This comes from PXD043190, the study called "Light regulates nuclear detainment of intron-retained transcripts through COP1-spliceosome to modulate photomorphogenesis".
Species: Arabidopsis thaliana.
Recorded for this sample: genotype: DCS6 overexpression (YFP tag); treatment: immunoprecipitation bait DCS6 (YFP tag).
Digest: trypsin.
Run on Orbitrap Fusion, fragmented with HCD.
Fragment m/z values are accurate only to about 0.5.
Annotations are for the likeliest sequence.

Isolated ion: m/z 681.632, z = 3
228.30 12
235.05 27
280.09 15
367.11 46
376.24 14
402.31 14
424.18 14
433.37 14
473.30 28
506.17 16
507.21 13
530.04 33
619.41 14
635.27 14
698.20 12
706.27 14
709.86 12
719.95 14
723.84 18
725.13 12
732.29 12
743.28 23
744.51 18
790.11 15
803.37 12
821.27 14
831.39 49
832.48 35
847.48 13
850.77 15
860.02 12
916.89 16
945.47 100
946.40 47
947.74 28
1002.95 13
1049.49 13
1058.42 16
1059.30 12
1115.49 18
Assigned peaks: 280.09 [y2 +M(+15.99)N]; 367.11 [y3 +S]; 847.48 [y15^2+]; 506.17 [b4]; 635.27 [b5 +E]; 732.29 [b6 +P]; 831.39 [b7 +V]; 945.47 [b8 +N]; 473.30 [b8^2+]; 1058.42 [b9 +I]; 530.04 [b9^2+]; 1115.49 [b10 +G]; 723.84 [b13^2+ +SDE]; 803.37 [a7]; 946.40 [b8 isotope]; 1059.30 [b9 isotope]
Best hit: SDFREPVNIGSDEMVSM(+15.99)N
Reliability: 95%
Modifications: oxidation on M17
Formula: C83H131N23O33S2
Share of listed intensity explained: 54%
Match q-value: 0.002
Protein match: GDP-mannose 3,5-epimerase (At5g28840, Q93VR3)
Residues: 261-278
Termini: one end was not made by the enzyme